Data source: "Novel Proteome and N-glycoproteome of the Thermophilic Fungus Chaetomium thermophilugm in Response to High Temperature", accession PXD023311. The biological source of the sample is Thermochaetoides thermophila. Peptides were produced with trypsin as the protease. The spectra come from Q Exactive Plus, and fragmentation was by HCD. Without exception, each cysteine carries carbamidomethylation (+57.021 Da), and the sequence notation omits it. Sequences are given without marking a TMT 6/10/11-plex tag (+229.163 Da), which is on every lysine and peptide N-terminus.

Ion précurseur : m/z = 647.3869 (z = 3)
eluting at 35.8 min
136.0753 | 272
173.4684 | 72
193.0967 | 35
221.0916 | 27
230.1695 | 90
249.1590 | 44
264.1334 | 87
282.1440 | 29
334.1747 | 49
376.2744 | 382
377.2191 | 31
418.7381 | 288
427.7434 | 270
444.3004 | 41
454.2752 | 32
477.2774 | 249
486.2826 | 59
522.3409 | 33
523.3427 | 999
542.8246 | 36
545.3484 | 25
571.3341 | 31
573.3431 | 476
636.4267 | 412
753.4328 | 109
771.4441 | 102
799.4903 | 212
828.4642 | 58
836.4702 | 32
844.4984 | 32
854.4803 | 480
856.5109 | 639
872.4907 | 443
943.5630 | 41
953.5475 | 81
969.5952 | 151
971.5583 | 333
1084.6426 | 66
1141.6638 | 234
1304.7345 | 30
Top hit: TLEPTTVLGYLFK
How sure: almost certain
Modified residues: only the fixed ones
Theoretical neutral mass: 1939.1436 Da
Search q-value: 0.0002
From protein: arginine--tRNA ligase (CTHT_0039930, G0S8Q1)
Organism: Chaetomium thermophilum
Neutral mass: 1939.139 Da
Matched peaks:
136.0753 | 272 = Y immonium
173.4684 | 72 = n/a
193.0967 | 35 = int. GY-28
221.0916 | 27 = int. GY
230.1695 | 90 = intact tag
249.1590 | 44 = n/a
264.1334 | 87 = n/a
282.1440 | 29 = n/a
334.1747 | 49 = int. LGY
376.2744 | 382 = y1
377.2191 | 31 = n/a
418.7381 | 288 = n/a
427.7434 | 270 = n/a
444.3004 | 41 = b2
454.2752 | 32 = n/a
477.2774 | 249 = n/a
486.2826 | 59 = n/a
522.3409 | 33 = n/a
523.3427 | 999 = y2
542.8246 | 36 = n/a
545.3484 | 25 = a3
571.3341 | 31 = n/a
573.3431 | 476 = b3
636.4267 | 412 = y3
753.4328 | 109 = b5-18
771.4441 | 102 = b5
799.4903 | 212 = y4
828.4642 | 58 = n/a
836.4702 | 32 = n/a
844.4984 | 32 = a6
854.4803 | 480 = b6-18
856.5109 | 639 = y5
872.4907 | 443 = b6
943.5630 | 41 = a7
953.5475 | 81 = b7-18
969.5952 | 151 = y6
971.5583 | 333 = b7
1084.6426 | 66 = b8
1141.6638 | 234 = b9
1304.7345 | 30 = b10